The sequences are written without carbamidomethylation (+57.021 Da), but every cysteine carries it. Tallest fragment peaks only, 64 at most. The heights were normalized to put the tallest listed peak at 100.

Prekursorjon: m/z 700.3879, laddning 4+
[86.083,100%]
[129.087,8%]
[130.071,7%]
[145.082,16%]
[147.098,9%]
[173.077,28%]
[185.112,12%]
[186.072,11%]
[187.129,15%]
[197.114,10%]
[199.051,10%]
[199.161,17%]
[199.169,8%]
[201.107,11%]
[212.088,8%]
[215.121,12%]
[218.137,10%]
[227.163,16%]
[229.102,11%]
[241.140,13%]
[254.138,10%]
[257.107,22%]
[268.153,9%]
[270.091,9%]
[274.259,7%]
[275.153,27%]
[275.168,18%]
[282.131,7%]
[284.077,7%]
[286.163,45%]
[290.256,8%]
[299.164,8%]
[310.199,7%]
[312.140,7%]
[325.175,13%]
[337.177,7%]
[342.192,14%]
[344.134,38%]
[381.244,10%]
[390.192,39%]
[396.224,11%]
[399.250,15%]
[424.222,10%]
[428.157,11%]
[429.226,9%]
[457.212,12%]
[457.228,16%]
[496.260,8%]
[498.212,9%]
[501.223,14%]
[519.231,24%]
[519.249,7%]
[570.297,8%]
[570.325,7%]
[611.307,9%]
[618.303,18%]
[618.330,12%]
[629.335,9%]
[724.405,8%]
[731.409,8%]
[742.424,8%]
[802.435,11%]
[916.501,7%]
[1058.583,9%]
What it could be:
1. TAILIDDIIDTAGTITLAANALVEN[Deamidated]GAK (confidence 55%)
Precursor neutral mass: 2797.522 Da
Assigned peaks: 275.168 is y3 | 381.244 is b4-H2O | 390.192 is y4 | 399.250 is b4 | 501.223 is y5-H2O | 519.249 is y5 | 618.303 is y6 | 802.435 is y8

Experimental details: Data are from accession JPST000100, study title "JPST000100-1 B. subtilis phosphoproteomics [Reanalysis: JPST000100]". The material is from Bacillus subtilis. Conditions of this sample: extract: phosphopeptide enrichment. For digestion, trypsin was used. Instrument used: TripleTOF 5600.